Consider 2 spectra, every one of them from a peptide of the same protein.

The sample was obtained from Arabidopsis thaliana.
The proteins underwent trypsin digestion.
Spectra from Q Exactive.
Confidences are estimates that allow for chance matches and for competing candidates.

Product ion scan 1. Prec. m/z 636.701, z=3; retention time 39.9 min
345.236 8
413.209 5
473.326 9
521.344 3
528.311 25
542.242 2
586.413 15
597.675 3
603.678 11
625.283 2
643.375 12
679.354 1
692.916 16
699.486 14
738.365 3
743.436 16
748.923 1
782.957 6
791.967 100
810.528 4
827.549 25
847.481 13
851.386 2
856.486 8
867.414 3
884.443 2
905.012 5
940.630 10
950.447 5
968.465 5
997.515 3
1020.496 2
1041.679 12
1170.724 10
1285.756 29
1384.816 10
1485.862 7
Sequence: VPEPTVDETIQILKGLR - 0.99
Interpreted peaks: 473.326 y4 | 521.344 y9^2+ | 528.311 y14^3+ | 586.413 y5 | 603.678 y16^3+ | 643.375 y11^2+ | 692.916 y12^2+ | 699.486 y6 | 738.365 b7 | 743.436 y13^2+ | 782.957 y14-18^2+ | 791.967 y14^2+ | 810.528 y7-17 | 827.549 y7 | 847.481 y15-18^2+ | 856.486 y15^2+ | 867.414 b8 | 905.012 y16^2+ | 940.630 y8 | 950.447 b9-18 | 968.465 b9 | 1041.679 y9 | 1170.724 y10 | 1285.756 y11 | 1384.816 y12 | 1485.862 y13

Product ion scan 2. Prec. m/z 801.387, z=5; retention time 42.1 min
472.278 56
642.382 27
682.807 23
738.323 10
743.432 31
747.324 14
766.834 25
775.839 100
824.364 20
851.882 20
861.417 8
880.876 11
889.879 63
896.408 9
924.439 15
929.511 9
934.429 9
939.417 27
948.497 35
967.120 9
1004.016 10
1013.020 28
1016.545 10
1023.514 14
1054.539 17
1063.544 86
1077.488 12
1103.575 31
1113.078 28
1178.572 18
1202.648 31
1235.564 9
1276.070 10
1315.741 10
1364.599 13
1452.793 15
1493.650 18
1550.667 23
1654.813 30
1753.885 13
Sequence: GKEMSKAESETGEEGPMVTESDIQHIVSSWTGIPVEK - 0.99
Interpreted peaks: 472.278 y4 | 642.382 y6 | 682.807 b13^2+ | 738.323 b14-18^2+ | 743.432 y7 | 747.324 b14^2+ | 766.834 b15-18^2+ | 775.839 b15^2+ | 824.364 b16^2+ | 861.417 b8 | 880.876 b17-18^2+ | 889.879 b17^2+ | 929.511 y8 | 934.429 b26^3+ | 939.417 b18^2+ | 948.497 y17^2+ | 1004.016 y18-18^2+ | 1013.020 y18^2+ | 1016.545 y9 | 1054.539 y19-18^2+ | 1063.544 y19^2+ | 1077.488 b10 | 1103.575 y10 | 1113.078 y20^2+ | 1202.648 y11 | 1235.564 b12 | 1276.070 b24^2+ | 1315.741 y12 | 1364.599 b13 | 1452.793 y13 | 1493.650 b14 | 1550.667 b15

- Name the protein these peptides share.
  Chaperone protein ClpC1, chloroplastic (CLPC1, Q9FI56).

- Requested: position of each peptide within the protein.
  VPEPTVDETIQILKGLR (433-449), GKEMSKAESETGEEGPMVTESDIQHIVSSWTGIPVEK (554-590).

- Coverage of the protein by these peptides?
  Of 929 residues, they cover 54 (6%).